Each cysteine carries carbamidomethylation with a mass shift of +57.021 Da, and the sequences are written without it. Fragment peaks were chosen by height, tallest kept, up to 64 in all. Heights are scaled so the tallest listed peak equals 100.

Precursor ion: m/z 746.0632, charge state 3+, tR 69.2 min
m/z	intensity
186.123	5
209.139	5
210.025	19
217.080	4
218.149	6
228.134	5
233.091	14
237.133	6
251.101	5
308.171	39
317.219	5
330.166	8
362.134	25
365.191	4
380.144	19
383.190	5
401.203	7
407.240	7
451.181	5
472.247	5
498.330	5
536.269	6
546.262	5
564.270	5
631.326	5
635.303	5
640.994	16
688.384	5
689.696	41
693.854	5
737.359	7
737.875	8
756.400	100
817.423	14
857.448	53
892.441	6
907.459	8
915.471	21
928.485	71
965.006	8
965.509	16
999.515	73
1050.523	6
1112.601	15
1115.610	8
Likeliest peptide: AVHVQVTDAEAGKLESFHVAK
Chance of being right: 90%
PTMs: none | Formula: C99H158N28O31 | Calculated monoisotopic mass: 2235.1648 Da | Matched intensity: 19% | Backbone bonds with an ion: 8 of 20 | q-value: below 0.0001 | Source protein: Electron transfer flavoprotein subunit beta (etfb-1, Q9TXI4) | Residues whose order the peaks leave open: A1-H3, Q5-E10, G12-L14, S16-H18, A20-K21
Fragment matches: [(218.149, "y(2)"), (308.171, "b(3)"), (317.219, "y(3)"), (407.240, "b(4)"), (688.384, "y(6)"), (817.423, "y(7)"), (915.471, "y(17)++"), (965.006, "y(18)++"), (965.509, "y(18)++ iso1"), (1050.523, "b(10)"), (1115.610, "y(10)")]
Probably mixed in: YSELAATPLQNER (2+, m/z 746.38): b(2) 251.101, b(3) 380.144, y(4) 546.262, b(5) 564.270, b(6) 635.303, y(6) 756.400, y(7) 857.448, y(8) 928.485, y(9) 999.515, y(10) 1112.601

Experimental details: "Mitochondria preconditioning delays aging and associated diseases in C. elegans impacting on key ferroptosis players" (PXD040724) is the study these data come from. Species sampled: Caenorhabditis elegans. Recorded for this sample: material: whole worms; extract: tryptic digest of worm lysate. Peptides were generated by digestion with trypsin. Measured on Q Exactive.